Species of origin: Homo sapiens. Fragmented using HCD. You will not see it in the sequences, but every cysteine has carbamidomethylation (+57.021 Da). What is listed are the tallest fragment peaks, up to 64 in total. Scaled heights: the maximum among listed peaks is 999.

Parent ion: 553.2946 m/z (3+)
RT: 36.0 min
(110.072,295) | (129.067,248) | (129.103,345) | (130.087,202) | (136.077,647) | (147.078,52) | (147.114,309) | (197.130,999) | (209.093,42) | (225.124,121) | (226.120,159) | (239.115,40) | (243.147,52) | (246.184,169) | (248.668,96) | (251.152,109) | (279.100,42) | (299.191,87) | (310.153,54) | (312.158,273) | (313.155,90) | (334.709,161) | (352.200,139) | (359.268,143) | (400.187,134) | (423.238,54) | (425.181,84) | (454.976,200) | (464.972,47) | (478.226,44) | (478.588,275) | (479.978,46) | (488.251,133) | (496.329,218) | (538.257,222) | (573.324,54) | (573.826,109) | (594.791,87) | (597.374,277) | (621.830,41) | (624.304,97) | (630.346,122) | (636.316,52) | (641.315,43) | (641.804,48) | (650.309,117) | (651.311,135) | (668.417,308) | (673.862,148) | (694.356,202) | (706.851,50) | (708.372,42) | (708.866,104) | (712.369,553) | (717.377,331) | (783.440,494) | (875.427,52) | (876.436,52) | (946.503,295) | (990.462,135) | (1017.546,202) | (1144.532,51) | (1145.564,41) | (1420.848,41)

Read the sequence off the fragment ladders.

The precursor's neutral mass is 1656.862 Da, given m/z 553.2946 and charge 3+.

With water plus a proton (19.018) as the starting point, the y ladder from the C-terminus reads:
y1 147.114: +128.096 = K
y2 246.184: +99.070 = V
y3 359.268: +113.084 = L/I
y4 496.329: +137.061 = H
y5 597.374: +101.045 = T
y6 668.417: +71.043 = A
y7 783.440: +115.023 = D
y8 946.503: +163.063 = Y
y9 1017.546: +71.043 = A
From: last y ion; to: whole peptide (MH+); difference: 640.32 = a gap that this step does not resolve

b fragments, read from the N-terminus, starting with one proton (1.007):
b ion 712.369: +711.362 = a gap that this step does not resolve
b ion 875.427: +163.058 = Y
b ion 990.462: +115.035 = D

So far the sequence reads [640.32 Da]AYDATHLVK, with masses in place of the unread parts. I and L are not distinguished.

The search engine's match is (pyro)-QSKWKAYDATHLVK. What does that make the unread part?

(pyro)-QSKWK accounts for the 640.32 gap (calc. 640.333).
Calculated mass 1656.862 Da; observed 1656.862 Da.

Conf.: 0.90
Labelled peaks: 110.072 [Imm-H] | 129.103 [y1-H2O] | 130.087 [y1-NH3] | 136.077 [Imm-Y] | 147.114 [y1] | 239.115 [internal TH] | 246.184 [y2] | 248.668 [y4^2] | 251.152 [internal HL] | 279.100 [internal YD] | 299.191 [y5^2] | 310.153 [internal ATH] | 334.709 [y6^2] | 352.200 [internal THL] | 359.268 [y3] | 423.238 [internal ATHL] | 425.181 [internal DATH] | 496.329 [y4] | 573.324 [y10^2] | 597.374 [y5] | 624.304 [b5-NH3] | 641.315 [b11-H2O^2] | 641.804 [b11-NH3^2] | 650.309 [b11^2] | 668.417 [y6] | 694.356 [b6-H2O] | 706.851 [b12^2] | 712.369 [b6] | 783.440 [y7] | 875.427 [b7] | 876.436 [b7 iso1] | 946.503 [y8] | 990.462 [b8] | 1017.546 [y9] | 1144.532 [b10-H2O]